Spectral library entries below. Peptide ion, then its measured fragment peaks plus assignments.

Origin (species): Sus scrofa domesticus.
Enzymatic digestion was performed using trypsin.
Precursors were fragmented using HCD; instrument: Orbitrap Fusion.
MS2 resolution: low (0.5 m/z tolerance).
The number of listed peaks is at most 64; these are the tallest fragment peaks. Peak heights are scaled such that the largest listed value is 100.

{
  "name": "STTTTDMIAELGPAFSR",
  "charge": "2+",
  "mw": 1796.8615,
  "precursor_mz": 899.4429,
  "msms": [[125.08, 10], [129.06, 23], [133.10, 23], [138.11, 21], [147.10, 12], [153.06, 35], [161.03, 9], [175.13, 22, "y1"], [185.12, 10], [186.16, 10], [197.19, 11], [199.16, 12], [204.14, 17], [212.15, 15], [229.17, 19], [241.11, 41], [262.09, 9], [265.15, 24], [285.16, 21], [293.17, 26], [329.22, 24], [347.29, 13], [359.27, 18], [373.37, 35, "b4-H2O"], [374.35, 12, "b4-H2O iso1"], [391.39, 11, "b4"], [407.27, 10], [435.49, 26], [472.21, 12], [479.34, 64], [480.12, 16], [493.29, 15], [503.41, 10], [523.39, 100], [524.12, 15], [567.43, 92], [577.51, 11, "y5"], [586.65, 10], [589.46, 11, "b6-H2O"], [601.61, 10], [604.52, 10], [611.53, 72], [616.96, 10], [618.50, 41], [622.42, 12], [634.59, 43, "y6"], [635.50, 10, "y6 iso1"], [640.55, 31], [747.71, 15, "y7"], [748.65, 11], [841.96, 9], [866.81, 10], [875.21, 9], [876.65, 21, "y8"], [890.59, 11, "precursor-H2O^2"], [947.79, 44, "y9"], [948.79, 27, "y9 iso1"], [1051.79, 19, "b10"], [1052.73, 19], [1060.93, 14, "y10"], [1061.84, 13], [1164.97, 16], [1166.03, 15], [1307.19, 15]]
}
ID confidence: 0.99

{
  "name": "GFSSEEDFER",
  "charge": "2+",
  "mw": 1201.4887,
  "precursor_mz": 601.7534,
  "msms": [[120.25, 33, "immonium F"], [121.09, 7], [127.01, 5], [128.97, 15], [129.96, 8], [133.07, 10], [143.10, 5], [147.00, 13], [155.04, 7], [157.03, 13], [171.10, 5], [175.01, 40, "y1"], [176.27, 5], [177.05, 100, "a2"], [178.13, 12], [185.05, 6], [189.05, 6], [197.06, 7], [205.07, 24, "b2"], [215.06, 20], [216.18, 6], [217.08, 9], [243.10, 9], [258.09, 8], [270.15, 6], [274.12, 6, "b3-H2O"], [286.08, 10], [287.17, 6], [299.21, 6], [300.03, 6], [304.14, 10, "y2"], [335.41, 5], [374.14, 6], [392.30, 6], [397.16, 6], [439.22, 12], [451.29, 38, "y3"], [452.21, 8, "y3 iso1"], [466.39, 5], [467.64, 13], [472.31, 7], [537.26, 11], [548.24, 6, "y4-H2O"], [559.52, 7], [566.34, 33, "y4"], [584.35, 5], [593.33, 6], [636.31, 7], [695.34, 39, "y5"], [696.39, 14, "y5 iso1"], [723.36, 8], [780.34, 13], [806.27, 11, "y6-H2O"], [824.30, 28, "y6"], [825.37, 12, "y6 iso1"], [877.44, 29], [894.41, 7, "y7-NH3"], [911.44, 38, "y7"], [912.45, 13, "y7 iso1"], [934.41, 22], [962.45, 7], [980.46, 8, "y8-H2O"], [998.43, 61, "y8"], [999.44, 34, "y8 iso1"]]
}
ID confidence: 0.99

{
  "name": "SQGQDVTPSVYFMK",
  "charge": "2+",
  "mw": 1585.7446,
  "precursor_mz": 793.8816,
  "msms": [[129.12, 36, "y1-H2O"], [129.96, 20], [136.07, 28, "immonium Y"], [147.08, 37, "y1"], [175.23, 16], [181.15, 39], [186.17, 29], [199.12, 25, "b2-NH3"], [200.19, 16], [215.41, 22], [216.15, 100, "b2"], [217.26, 32], [225.94, 21], [238.16, 18], [272.19, 17], [273.19, 26, "b3"], [276.15, 16], [278.15, 21, "y2"], [290.34, 27], [301.24, 29], [373.31, 17, "a4"], [384.30, 24, "b4-NH3"], [400.49, 19], [412.35, 17], [425.38, 54, "y3"], [426.34, 19, "y3 iso1"], [436.03, 23], [447.29, 28], [448.52, 19], [463.37, 20], [464.31, 20], [491.37, 32], [492.33, 17], [499.31, 28, "b5-NH3"], [548.48, 20], [570.28, 22, "y4-H2O"], [581.34, 19], [588.38, 57, "y4"], [589.34, 21, "y4 iso1"], [590.52, 18], [594.59, 22], [595.52, 24], [599.43, 21], [629.77, 17], [662.77, 16], [688.46, 17], [802.69, 27], [871.68, 98, "y7"], [872.68, 81], [873.70, 39], [928.82, 16], [949.80, 16], [972.65, 63, "y8"], [973.80, 50, "y8 iso1"], [974.78, 28], [1071.83, 28, "y9"], [1072.82, 21, "y9 iso1"], [1095.23, 19], [1101.86, 19], [1186.79, 25, "y10"], [1187.84, 22, "y10 iso1"], [1372.06, 17], [1372.96, 33], [1374.04, 16]]
}
ID confidence: 0.99

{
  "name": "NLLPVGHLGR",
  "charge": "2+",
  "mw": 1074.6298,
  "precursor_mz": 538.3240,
  "msms": [[120.13, 4], [129.09, 11], [130.14, 5], [136.07, 7], [147.11, 4], [155.15, 4], [157.00, 11, "y1-H2O"], [158.08, 3], [169.08, 10], [175.03, 11, "y1"], [183.10, 7], [185.11, 4], [187.12, 4], [193.12, 3], [197.15, 6], [199.19, 4], [200.09, 52, "a2"], [201.12, 6], [213.08, 3], [214.14, 3, "y2-H2O"], [215.15, 4, "y2-NH3"], [216.23, 4], [221.16, 3], [225.18, 4], [226.20, 3], [228.07, 39, "b2"], [229.05, 5], [241.94, 4], [244.09, 3], [258.14, 3], [281.10, 4], [282.20, 10], [283.13, 6], [299.12, 6], [300.07, 4], [301.00, 6], [319.64, 3], [323.12, 6, "b3-H2O"], [324.14, 6, "b3-NH3"], [341.18, 22, "b3"], [342.20, 3], [345.08, 5], [363.24, 3], [368.27, 19, "y7^2"], [375.25, 3], [391.19, 3], [417.15, 7], [424.95, 4], [482.10, 4], [504.33, 5], [522.31, 3, "y5-NH3"], [552.53, 12], [609.05, 6], [638.42, 8, "y6"], [673.54, 4], [675.49, 3], [717.45, 4], [718.37, 7, "y7-NH3"], [730.71, 5], [735.45, 100, "y7"], [736.42, 42, "y7 iso1"], [848.51, 10, "y8"], [849.48, 5, "y8 iso1"], [924.42, 3]]
}
ID confidence: 0.99

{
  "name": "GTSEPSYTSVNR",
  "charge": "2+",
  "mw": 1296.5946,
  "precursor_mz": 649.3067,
  "msms": [[126.00, 4], [129.09, 9], [131.12, 5, "a2"], [136.04, 9, "immonium Y"], [141.03, 5, "b2-H2O"], [147.10, 6], [157.09, 5, "y1-H2O"], [159.08, 13, "b2"], [167.13, 4], [171.04, 6], [173.09, 6], [175.07, 5, "y1"], [185.14, 9], [187.05, 9], [189.14, 7], [195.05, 5], [199.09, 12], [200.06, 5], [210.13, 17], [213.16, 5], [217.12, 10], [228.08, 20, "b3-H2O"], [240.27, 4], [251.15, 10], [262.16, 5], [272.20, 4, "y2-NH3"], [276.16, 5], [303.79, 4], [311.11, 4], [329.16, 6], [339.14, 11], [357.09, 7, "b4-H2O"], [398.16, 7], [443.84, 15], [462.31, 20, "y8^2"], [475.28, 7, "y4"], [494.02, 5], [496.86, 4], [520.68, 5], [542.99, 6], [576.38, 15, "y5"], [584.29, 4], [585.60, 4], [600.48, 5], [618.98, 5], [678.45, 14], [728.94, 6], [739.37, 15, "y6"], [740.43, 8, "y6 iso1"], [749.44, 24], [750.44, 4], [808.36, 5, "y7-H2O"], [810.25, 4], [826.49, 14, "y7"], [827.40, 7, "y7 iso1"], [886.38, 7], [895.40, 4], [905.51, 8, "y8-H2O"], [906.51, 6], [923.50, 100, "y8"], [924.51, 35, "y8 iso1"], [948.54, 5], [1052.50, 4, "y9"], [1084.61, 5]]
}
ID confidence: 0.99